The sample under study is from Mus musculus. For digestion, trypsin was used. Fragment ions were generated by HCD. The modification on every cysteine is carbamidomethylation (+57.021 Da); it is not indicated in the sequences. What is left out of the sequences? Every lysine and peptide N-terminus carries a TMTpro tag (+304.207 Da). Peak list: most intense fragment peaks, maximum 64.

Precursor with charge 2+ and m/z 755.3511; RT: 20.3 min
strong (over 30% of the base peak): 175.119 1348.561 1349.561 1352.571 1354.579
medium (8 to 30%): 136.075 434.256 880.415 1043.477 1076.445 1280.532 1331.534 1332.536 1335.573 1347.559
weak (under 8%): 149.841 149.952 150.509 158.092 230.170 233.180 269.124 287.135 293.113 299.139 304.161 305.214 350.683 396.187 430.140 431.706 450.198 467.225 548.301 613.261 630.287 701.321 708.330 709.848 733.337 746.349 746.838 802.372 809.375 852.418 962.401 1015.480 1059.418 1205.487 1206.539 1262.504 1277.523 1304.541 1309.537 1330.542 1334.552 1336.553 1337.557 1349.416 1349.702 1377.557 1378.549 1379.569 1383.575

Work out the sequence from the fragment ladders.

The precursor appears at m/z 755.3511 with charge 2+; its neutral mass is 1508.688 Da.

y ladder from the C-terminus, baseline water + proton = 19.018:
y1 175.119: +156.101 = R
y2 304.161: +129.042 = E
y3 467.225: +163.064 = Y
y4 630.287: +163.062 = Y
y5 701.321: +71.034 = A
y6 802.372: +101.051 = T
y7 962.401: +160.029 = C(+57.02)
y8 1076.445: +114.044 = N
What is left from the last y ion to MH+: 433.25 = E with the terminal +304.21

b series, N-terminal residue first, counted from a proton (1.007):
b1 434.256: +433.249 = E with the terminal +304.21
b2 548.301: +114.045 = N
b3 708.330: +160.029 = C(+57.02)
b4 809.375: +101.045 = T
b5 880.415: +71.040 = A
b6 1043.477: +163.062 = Y
b7 1206.539: +163.062 = Y
b8 1335.573: +129.034 = E
End of the b ladder to MH+ - H2O: 156.11 = R

The peptide comes out as ENCTAYYER, calculated mass 1508.689 Da.

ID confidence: secure, 99%
Ion assignments: 175.12: y1, 880.42: b5, 1076.45: y8, 136.08: imm(Y), 1043.48: b6, 1335.57: b8, 434.26: b1, 701.32: y5, 809.38: b4, 450.20: y3-NH3, 746.84: p-NH3++, 1206.54: b7, 962.40: y7, 802.37: y6, 287.14: y2-NH3, 613.26: y4-NH3, 852.42: a5, 1059.42: y8-NH3, 630.29: y4, 467.23: y3, 304.16: y2, 1015.48: a6, 305.21: tag ion, 746.35: p-H2O++, 708.33: b3, 158.09: y1-NH3, 548.30: b2